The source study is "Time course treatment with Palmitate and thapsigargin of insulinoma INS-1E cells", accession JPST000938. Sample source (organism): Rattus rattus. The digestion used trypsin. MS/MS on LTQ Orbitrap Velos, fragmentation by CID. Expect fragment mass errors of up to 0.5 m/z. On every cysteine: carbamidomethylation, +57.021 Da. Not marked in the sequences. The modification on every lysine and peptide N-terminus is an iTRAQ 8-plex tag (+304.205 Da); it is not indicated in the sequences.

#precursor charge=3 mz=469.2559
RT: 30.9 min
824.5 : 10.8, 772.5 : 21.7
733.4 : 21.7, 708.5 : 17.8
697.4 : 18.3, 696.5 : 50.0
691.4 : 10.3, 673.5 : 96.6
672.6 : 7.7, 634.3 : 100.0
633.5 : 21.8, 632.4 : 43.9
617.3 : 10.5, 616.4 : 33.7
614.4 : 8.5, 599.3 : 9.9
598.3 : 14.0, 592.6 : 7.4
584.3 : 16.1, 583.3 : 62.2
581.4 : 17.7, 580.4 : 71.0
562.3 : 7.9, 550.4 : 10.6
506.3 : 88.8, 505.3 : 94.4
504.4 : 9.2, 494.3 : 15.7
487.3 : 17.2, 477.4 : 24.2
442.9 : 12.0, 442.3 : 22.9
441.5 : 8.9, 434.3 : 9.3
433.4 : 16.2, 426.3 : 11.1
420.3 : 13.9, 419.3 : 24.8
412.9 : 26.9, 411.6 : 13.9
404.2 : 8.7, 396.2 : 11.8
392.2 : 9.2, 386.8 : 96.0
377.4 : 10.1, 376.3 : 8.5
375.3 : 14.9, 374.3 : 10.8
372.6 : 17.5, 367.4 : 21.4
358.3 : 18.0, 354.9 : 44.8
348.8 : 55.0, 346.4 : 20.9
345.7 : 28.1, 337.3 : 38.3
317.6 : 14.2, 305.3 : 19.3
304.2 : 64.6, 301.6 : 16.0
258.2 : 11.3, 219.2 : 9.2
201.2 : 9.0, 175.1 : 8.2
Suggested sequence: SLPAVQSDER, confident
PTMs: only the fixed ones
Formula: C52[13C]7H100N17[15N]O21
Bond coverage: 8 of 9
Residues the ladder does not order: P3-A4
Annotation:
175.1,y1
304.2,y2
367.4,y6++
386.8,b5++
392.2,b1
419.3,y3
477.4,a2
494.3,b7++
505.3,b2
506.3,y4
616.4,b9++
634.3,y5
673.5,b4
733.4,y6
772.5,b5